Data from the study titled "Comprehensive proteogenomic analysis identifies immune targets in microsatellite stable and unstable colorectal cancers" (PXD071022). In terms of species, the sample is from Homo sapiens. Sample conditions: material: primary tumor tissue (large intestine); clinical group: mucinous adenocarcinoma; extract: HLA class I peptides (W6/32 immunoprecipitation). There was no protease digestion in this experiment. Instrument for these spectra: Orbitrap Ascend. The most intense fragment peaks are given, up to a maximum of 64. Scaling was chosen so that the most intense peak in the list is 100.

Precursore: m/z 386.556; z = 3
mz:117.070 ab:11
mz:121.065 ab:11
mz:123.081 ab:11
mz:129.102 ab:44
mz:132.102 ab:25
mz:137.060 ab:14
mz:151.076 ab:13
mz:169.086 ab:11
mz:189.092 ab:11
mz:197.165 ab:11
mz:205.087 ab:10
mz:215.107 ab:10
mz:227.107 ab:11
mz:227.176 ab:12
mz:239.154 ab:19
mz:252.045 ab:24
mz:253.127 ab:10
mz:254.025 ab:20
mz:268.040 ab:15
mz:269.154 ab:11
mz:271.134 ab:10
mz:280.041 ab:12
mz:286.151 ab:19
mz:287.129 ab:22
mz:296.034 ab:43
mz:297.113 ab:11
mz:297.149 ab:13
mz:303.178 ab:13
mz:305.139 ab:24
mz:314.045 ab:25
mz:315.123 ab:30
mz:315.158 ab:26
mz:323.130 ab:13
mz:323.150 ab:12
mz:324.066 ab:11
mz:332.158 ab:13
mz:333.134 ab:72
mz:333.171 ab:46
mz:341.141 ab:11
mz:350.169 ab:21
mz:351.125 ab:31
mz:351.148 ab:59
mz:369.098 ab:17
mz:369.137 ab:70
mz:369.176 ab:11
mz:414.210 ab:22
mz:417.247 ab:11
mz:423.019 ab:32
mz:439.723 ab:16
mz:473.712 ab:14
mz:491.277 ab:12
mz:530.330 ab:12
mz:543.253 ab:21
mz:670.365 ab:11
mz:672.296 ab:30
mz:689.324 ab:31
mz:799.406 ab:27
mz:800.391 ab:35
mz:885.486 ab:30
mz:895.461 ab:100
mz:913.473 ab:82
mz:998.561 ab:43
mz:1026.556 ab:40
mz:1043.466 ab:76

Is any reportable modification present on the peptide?
No modifications to list.

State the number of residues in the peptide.
9 amino acid residues.

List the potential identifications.
REQEEKLLI, probability 0.99

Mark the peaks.
132.102 y1, 227.176 y2-H2O, 286.151 b2, 414.210 b3, 543.253 b4, 672.296 b5, 800.391 b6, 885.486 a7, 895.461 b7-H2O, 913.473 b7, 998.561 a8, 1026.556 b8